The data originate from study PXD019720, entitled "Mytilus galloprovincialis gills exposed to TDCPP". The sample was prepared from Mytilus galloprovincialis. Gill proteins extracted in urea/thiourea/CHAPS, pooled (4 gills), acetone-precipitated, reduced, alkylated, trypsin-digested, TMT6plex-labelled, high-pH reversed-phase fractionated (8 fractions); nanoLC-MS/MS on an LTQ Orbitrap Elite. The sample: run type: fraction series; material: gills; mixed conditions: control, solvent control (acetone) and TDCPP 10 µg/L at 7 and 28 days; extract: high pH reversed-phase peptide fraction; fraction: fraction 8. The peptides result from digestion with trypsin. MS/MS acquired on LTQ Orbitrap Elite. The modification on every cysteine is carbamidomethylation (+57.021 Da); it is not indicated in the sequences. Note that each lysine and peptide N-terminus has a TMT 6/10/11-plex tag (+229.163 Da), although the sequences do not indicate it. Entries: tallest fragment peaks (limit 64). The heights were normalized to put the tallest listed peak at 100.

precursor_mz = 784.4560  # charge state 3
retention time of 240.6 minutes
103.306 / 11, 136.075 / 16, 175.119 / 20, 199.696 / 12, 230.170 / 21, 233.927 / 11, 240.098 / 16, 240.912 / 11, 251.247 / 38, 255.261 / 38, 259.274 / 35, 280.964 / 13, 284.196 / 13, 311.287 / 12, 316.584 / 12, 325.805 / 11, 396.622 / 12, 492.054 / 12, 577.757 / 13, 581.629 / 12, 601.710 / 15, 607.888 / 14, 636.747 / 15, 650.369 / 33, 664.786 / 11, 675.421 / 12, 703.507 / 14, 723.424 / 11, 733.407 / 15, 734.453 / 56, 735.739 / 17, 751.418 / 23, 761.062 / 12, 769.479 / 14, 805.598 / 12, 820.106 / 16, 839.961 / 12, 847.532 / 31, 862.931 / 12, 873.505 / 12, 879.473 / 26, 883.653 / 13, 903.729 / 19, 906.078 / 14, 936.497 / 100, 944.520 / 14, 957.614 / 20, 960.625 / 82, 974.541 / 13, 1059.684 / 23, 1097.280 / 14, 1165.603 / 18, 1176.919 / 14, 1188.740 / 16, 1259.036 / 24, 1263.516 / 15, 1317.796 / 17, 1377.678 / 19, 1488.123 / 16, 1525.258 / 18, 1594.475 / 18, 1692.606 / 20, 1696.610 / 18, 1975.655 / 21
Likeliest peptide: VYSATQGVEQVILGLYIIR (confidence 0.99)
Modifications: only the fixed ones | Chemical formula: C106[13C]4H180N25[15N]O30 | Intensity explained: 37% | Source protein: U6 snRNA-associated Sm-like protein LSm8 (LSM8, A0A8B6DZU9) | Precursor neutral mass: 2350.346 Da | Residues whose order the peaks leave open: V1-A4, V8-Q10, G14-I18
Peak identities: [(936.497, "b7"), (960.625, "y8"), (734.453, "y6"), (650.369, "b4"), (847.532, "y7"), (879.473, "b6"), (1059.684, "y9"), (751.418, "b5"), (230.170, "whole tag"), (175.119, "y1"), (136.075, "immonium Y"), (733.407, "b5-18"), (284.196, "ILG internal"), (723.424, "a5")]